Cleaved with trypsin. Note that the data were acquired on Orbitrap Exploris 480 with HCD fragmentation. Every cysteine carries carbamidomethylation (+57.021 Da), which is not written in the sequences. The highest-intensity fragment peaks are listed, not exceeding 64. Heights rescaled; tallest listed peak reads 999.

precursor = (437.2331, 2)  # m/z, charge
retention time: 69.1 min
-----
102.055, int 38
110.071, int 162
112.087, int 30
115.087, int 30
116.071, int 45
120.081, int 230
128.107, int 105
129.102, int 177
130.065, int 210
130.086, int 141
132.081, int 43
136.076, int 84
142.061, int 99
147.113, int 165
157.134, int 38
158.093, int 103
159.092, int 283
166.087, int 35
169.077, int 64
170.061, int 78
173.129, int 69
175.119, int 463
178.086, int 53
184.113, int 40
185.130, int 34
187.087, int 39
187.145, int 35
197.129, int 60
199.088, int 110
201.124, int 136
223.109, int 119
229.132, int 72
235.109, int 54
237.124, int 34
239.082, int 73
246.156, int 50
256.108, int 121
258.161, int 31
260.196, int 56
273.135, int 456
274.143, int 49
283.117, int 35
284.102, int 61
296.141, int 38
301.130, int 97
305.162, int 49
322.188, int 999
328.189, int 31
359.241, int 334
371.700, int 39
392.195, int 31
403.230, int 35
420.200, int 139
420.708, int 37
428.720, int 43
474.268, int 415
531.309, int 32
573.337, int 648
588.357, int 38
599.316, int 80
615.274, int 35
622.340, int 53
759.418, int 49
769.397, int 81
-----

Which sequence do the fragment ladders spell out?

Taking the precursor at m/z 437.2331 with its charge of 2+, we get a neutral mass of 872.452 Da.

y fragments, read from the C-terminus, starting with one water and one proton (19.018):
y1 175.119: +156.101 = R
y2 246.156: +71.037 = A
y3 359.241: +113.085 = L/I
y4 474.268: +115.027 = D
y5 573.337: +99.069 = V
y6 759.418: +186.081 = W
The whole peptide (MH+) lies 114.04 above the last y ion, matching N

Result: NWVDLAR, 872.450 Da (calculated). Telling L from I takes more than these masses.

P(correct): 0.99
What each peak is: y(1) = 175.119 | y(2) = 246.156 | y(3) = 359.241 | y(4) = 474.268 | y(5) = 573.337 | y(6) = 759.418 | b(2) = 301.130 | y(1)-NH3 = 158.093 | y(2)-NH3 = 229.132 | y(6)-NH3++ = 371.700 | b(2)-H2O = 283.117 | b(2)-NH3 = 284.102 | a(2) = 273.135 | precursor-NH3++ = 428.720 | int LA-CO = 157.134 | int LA = 185.130 | int VDL = 328.189 | immonium R-NH3 = 112.087 | immonium W = 159.092